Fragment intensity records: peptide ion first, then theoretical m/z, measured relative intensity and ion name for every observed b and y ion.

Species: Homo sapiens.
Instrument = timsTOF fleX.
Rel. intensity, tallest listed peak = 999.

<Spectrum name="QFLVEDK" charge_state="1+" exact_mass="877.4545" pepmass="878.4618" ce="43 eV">
<moz>732.356 617.329 603.335 488.287 391.182 389.218</moz>
<int>390 341 585 999 804 463</int>
<ion>"b6" "b5" "y5" "b4" "y3" "b3"</ion>
</Spectrum>

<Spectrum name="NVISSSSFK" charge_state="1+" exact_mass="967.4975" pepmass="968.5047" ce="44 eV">
<moz>822.399 755.393 642.309 555.277 468.245 381.213</moz>
<int>999 666 447 609 676 342</int>
<ion>"b8" "y7" "y6" "y5" "y4" "y3"</ion>
</Spectrum>

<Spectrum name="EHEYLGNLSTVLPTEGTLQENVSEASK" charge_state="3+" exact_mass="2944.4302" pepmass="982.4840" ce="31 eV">
<moz>1589.765 1391.665 1356.679 1356.654 1321.135 1262.622 1256.614 1243.595 1213.098 1205.601 1144.527 1137.577 1106.542 1104.553 1043.479 995.502 991.469 977.991 921.449 901.463 863.411 851.928 843.363 795.386 734.368 729.320 727.370 678.843 672.299 622.301 620.325 522.243 521.257 305.182</moz>
<int>264 135 329 239 528 161 309 316 142 303 297 77 561 322 239 148 393 496 451 503 258 464 367 999 322 297 348 767 477 103 174 264 483 116</int>
<ion>"y15" "y13" "b12" "b25^2+" "b24^2+" "y12" "b23^2+" "b11" "b22^2+" "y11" "b10" "y22^2+" "b20^2+" "y10" "b9" "y19^2+" "y9" "b18^2+" "b17^2+" "y17^2+" "y8" "y16^2+" "b7" "y15^2+" "y7" "b6" "b13^2+" "b12^2+" "b5" "b11^2+" "y6" "b9^2+" "y5" "y3"</ion>
</Spectrum>

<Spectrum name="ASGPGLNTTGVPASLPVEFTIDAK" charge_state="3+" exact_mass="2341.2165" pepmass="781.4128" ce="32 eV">
<moz>1387.747 1323.690 1219.657 1210.606 1132.625 1123.574 1064.070 1052.537 1019.541 955.484 922.488 856.416 823.420 799.394 698.347 694.377 610.332 597.299 566.816 547.309 510.274 483.256 333.177</moz>
<int>221 203 141 214 185 170 199 297 593 543 326 166 253 170 148 767 214 358 666 224 999 224 264</int>
<ion>"y13" "b15" "y11" "b14" "y10" "b13" "y21^2+" "b12" "y9" "b11" "y8" "b10" "y7" "b9" "b8" "y6" "y11^2+" "b7" "y10^2+" "y5" "y9^2+" "b6" "y3"</ion>
</Spectrum>

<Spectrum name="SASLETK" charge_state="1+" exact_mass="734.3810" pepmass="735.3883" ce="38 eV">
<moz>589.283 577.319 490.287 488.235 377.203 359.193 248.160 246.108</moz>
<int>615 580 245 999 524 447 293 699</int>
<ion>"b6" "y5" "y4" "b5" "y3" "b4" "y2" "b3"</ion>
</Spectrum>

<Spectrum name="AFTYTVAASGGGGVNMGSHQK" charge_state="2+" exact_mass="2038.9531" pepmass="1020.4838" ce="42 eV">
<moz>1286.591 1215.553 1128.521 1071.500 801.367 687.324 584.271 556.284</moz>
<int>792 276 574 103 999 379 356 103</int>
<ion>"y14" "y13" "y12" "y11" "y7" "y6" "b5" "y5"</ion>
</Spectrum>